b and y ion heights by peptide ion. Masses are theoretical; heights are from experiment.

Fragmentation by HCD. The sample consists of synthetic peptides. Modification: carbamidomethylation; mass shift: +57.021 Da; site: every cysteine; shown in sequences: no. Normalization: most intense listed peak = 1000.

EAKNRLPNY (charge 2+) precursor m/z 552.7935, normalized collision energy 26
182.081;136 y1
201.087;75 b2
296.124;116 y2
329.182;27 b3
356.709;43 b6^2
393.177;1000 y3
405.235;58 b7^2
443.225;36 b4
452.754;834 y7^2
462.257;701 b8^2
488.272;770 y8^2
506.261;157 y4
599.326;181 b5
662.362;176 y5
712.410;650 b6
776.405;737 y6
809.463;33 b7
904.500;255 y7
923.506;80 b8
975.537;16 y8

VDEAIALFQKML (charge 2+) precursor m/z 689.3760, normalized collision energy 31
132.102;154 y1
215.103;772 b2
263.142;273 y2
344.145;589 b3
391.237;636 y3
415.182;1000 b4
519.296;211 y4
528.266;310 b5
599.304;365 b6
666.364;498 y5
712.388;220 b7
779.448;294 y6
850.486;737 y7
859.456;138 b8
963.570;301 y8
987.515;103 b9
1034.607;127 y9
1115.609;41 b10
1163.649;115 y10
1246.650;63 b11
1278.676;79 y11

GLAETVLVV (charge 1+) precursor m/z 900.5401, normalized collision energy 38
171.113;1000 b2
217.155;166 y2
242.150;999 b3
371.193;402 b4
472.240;286 b5
571.309;217 b6
684.393;35 b7

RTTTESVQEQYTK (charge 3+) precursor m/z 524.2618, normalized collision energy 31
147.113;399 y1
248.160;209 y2
270.145;70 y4^2
338.667;86 b6^2
398.695;85 y6^2
411.224;170 y3
448.230;99 y7^2
460.251;239 b4
539.282;170 y4
589.294;529 b5
662.312;173 b11^2
668.325;656 y5
676.326;1000 b6
775.394;286 b7
796.384;862 y6
903.453;96 b8
982.484;83 y8

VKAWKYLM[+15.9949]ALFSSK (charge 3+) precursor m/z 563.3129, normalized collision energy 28
147.113;36 y1
228.171;150 b2
234.145;27 y2
299.208;33 b3
321.177;35 y3
388.726;7 b6^2
400.205;8 y7^2
445.268;8 b7^2
456.747;10 y8^2
468.245;55 y4
485.287;9 b4
518.786;10 b8^2
538.278;13 y9^2
554.305;15 b9^2
581.329;30 y5
602.326;150 y10^2
610.847;14 b10^2
613.382;9 b5
652.366;58 y6
684.381;9 b11^2
695.365;154 y11^2
727.897;4 b12^2
730.884;1000 y12^2
771.413;4 b13^2
776.445;4 b6
794.931;107 y13^2
799.402;42 y7
912.486;45 y8
1075.549;75 y9
1203.644;24 y10

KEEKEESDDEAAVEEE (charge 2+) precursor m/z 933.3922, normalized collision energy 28
148.060;310 y1
258.145;36 b2
277.103;250 y2
387.187;66 b3
406.146;295 y3
505.214;198 y4
515.282;84 b4
545.730;39 b9^2
576.251;82 y5
610.252;59 b10^2
644.325;73 b5
645.770;321 b11^2
681.289;1000 b12^2
730.823;642 b13^2
773.368;163 b6
776.331;31 y7
795.344;666 b14^2
859.866;583 b15^2
975.427;169 b8
1090.453;126 b9
1093.417;14 y10
1219.496;151 b10
1290.533;266 b11
1361.570;477 b12
1460.639;541 b13
1589.681;137 b14